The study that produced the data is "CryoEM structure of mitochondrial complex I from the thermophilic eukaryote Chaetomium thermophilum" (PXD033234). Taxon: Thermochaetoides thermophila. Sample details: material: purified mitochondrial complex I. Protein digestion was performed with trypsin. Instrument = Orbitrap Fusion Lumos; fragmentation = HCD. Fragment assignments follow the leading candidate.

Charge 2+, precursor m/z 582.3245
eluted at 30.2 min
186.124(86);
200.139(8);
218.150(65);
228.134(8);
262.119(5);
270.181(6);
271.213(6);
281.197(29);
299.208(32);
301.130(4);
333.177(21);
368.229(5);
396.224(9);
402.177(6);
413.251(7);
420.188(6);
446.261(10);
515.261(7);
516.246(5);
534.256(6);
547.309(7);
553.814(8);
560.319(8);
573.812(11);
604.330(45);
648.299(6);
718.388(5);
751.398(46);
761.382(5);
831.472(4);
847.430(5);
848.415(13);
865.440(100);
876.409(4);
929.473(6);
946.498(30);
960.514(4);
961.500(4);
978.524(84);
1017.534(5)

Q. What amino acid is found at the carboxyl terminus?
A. Residue: lysine (K).

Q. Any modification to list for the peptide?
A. No.

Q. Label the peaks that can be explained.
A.
218.150  y2 +AK
333.177  y3 +D
446.261  y4 +I
547.309  y5 +T
604.330  y6 +G
751.398  y7 +F
865.440  y8 +N
978.524  y9 +I
553.814  y10(2+) +K
186.124  b2 +GK
299.208  b3 +I
413.251  b4 +N
560.319  b5 +F
718.388  b7 +GT
831.472  b8 +I
946.498  b9 +D
1017.534  b10 +A
200.139  y2-H2O
847.430  y8-H2O
848.415  y8-NH3
960.514  y9-H2O
961.500  y9-NH3
281.197  b3-H2O
396.224  b4-NH3
929.473  b9-NH3
271.213  a3
573.812  precursor-NH3(2+)
228.134  IN internal
262.119  NF internal
420.188  NFGT internal

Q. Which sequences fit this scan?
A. GKINFGTIDAK - 0.99

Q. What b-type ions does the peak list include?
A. b2, b3, b4, b5, b7, b8, b9 and b10.